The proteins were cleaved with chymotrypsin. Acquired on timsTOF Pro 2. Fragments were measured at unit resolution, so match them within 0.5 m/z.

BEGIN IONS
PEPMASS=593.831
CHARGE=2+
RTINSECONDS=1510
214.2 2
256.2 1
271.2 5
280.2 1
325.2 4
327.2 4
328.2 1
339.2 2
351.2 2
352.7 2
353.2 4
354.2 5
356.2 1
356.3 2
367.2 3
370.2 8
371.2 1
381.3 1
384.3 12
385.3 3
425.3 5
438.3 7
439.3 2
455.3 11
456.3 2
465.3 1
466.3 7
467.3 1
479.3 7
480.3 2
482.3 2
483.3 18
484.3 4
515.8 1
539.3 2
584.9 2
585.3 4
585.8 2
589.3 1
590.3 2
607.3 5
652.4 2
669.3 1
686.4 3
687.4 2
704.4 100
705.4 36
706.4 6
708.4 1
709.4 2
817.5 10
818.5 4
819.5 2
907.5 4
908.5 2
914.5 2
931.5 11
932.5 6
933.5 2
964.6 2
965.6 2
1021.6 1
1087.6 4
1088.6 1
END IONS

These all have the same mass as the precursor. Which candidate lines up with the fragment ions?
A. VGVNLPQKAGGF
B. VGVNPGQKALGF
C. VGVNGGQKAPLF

Choice A, VGVNLPQKAGGF.

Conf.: confident
Labelled peaks:
y3 280.2
y4 351.2
y7(2+) 352.7
b4-NH3 353.2
b4 370.2
b4 isotope 371.2
a5 455.3
b5-NH3 466.3
b5-NH3 isotope 467.3
y5 479.3
y5 isotope 480.3
b5 483.3
b5 isotope 484.3
y6 607.3
y7-H2O 686.4
y7 704.4
y7 isotope 705.4
b7 708.4
y8 817.5
b9 907.5
b9 isotope 908.5
y9 931.5
y9 isotope 932.5
y11 1087.6
y11 isotope 1088.6